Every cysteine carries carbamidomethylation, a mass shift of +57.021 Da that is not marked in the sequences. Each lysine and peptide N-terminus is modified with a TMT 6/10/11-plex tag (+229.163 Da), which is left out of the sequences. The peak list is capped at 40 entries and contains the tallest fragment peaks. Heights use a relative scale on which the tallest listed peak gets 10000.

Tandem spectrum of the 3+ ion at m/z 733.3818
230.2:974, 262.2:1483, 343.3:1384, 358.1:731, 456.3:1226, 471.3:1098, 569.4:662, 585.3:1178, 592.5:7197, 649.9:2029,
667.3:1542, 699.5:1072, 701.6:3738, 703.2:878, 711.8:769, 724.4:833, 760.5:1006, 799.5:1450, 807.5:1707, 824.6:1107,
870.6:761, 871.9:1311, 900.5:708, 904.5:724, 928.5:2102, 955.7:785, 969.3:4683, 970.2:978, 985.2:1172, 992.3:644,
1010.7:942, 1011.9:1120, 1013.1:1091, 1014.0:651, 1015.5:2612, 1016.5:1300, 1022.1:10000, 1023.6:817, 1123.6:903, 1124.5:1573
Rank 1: LLEWEDKFQCESR
Conf.: 99%
Alternatives: none close
Modified residues: only the fixed ones
Elemental formula: C92[13C]8H154N22[15N]2O29S
Matched intensity: 47%
Protein's organism: Paratrimastix pyriformis
Order not shown by the fragments: W4-E5, K7-F8, S12-R13
Ions assigned: y2 262.2 | b1 343.3 | b2 456.3 | b3 585.3 | y7++ 592.5 | y8++ 649.9 | b8++ 760.5 | y10++ 807.5 | b9++ 824.6 | y11++ 871.9 | b5 900.5 | b10++ 904.5 | y12++ 928.5 | b11++ 969.3 | b6 1015.5 | b6 isotope 1016.5

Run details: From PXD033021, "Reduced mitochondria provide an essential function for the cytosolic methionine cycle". The analysed material came from Paratrimastix pyriformis. The digest was prepared with trypsin. Mass spectrometer Orbitrap Fusion, fragmentation CID. Expect fragment mass errors of up to 0.5 m/z.